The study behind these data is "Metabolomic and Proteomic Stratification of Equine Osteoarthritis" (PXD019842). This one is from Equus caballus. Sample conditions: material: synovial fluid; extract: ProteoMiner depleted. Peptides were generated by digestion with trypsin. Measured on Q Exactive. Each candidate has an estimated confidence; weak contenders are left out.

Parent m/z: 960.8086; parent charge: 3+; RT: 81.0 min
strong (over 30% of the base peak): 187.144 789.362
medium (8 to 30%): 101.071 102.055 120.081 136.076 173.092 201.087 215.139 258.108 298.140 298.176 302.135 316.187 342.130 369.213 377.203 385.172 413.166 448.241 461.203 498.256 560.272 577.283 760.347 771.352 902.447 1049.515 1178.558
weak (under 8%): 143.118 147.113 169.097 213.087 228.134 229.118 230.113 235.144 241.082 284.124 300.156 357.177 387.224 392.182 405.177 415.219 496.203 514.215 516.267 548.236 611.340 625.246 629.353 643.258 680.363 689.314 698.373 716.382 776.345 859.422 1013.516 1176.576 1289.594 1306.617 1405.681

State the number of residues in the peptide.
Its length is 26 residues.

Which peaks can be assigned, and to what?
147.113 (y1); 377.203 (y3); 448.241 (y4); 577.283 (y5); 789.362 (y7); 902.447 (y8); 1049.515 (y9); 1178.558 (y10); 1306.617 (y11); 1405.681 (y12); 215.139 (b2); 316.187 (b3); 387.224 (b4); 516.267 (b5); 629.353 (b6); 716.382 (b7); 1013.516 (b10); 1176.576 (b11); 771.352 (y7-H2O); 1289.594 (y11-NH3); 298.176 (b3-H2O); 369.213 (b4-H2O); 498.256 (b5-H2O); 611.340 (b6-H2O); 698.373 (b7-H2O); 187.144 (a2); 169.097 (int PA); 173.092 (int TA); 201.087 (int AE); 213.087 (int PD); 228.134 (int VQ); 229.118 (int VE); 230.113 (int QE-CO); 258.108 (int QE); 284.124 (int TAE-H2O); 298.140 (int PAE); 300.156 (int VEA); 302.135 (int TAE); 342.130 (int PDE); 357.177 (int VQE); 385.172 (int SPAE); 392.182 (int EYV); 405.177 (int QEF); 413.166 (int PDEA); 415.219 (int ITAE); 461.203 (int PAEY); 514.215 (int PDEAT); 560.272 (int PAEYV); 643.258 (int PDEATE); 689.314 (int PAEYVE); 101.071 (Q immonium); 102.055 (E immonium); 120.081 (F immonium); 136.076 (Y immonium)

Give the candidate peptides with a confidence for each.
TITAELSPAEYVEAVQEFIPDEATEK (near certain, 99%)

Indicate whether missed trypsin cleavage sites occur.
None were missed.

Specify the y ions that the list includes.
y1, y3, y4, y5, y7, y8, y9, y10, y11 and y12.

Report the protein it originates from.
Secretoglobin family 2A member 2 (F6RVI6), residues 72 to 97.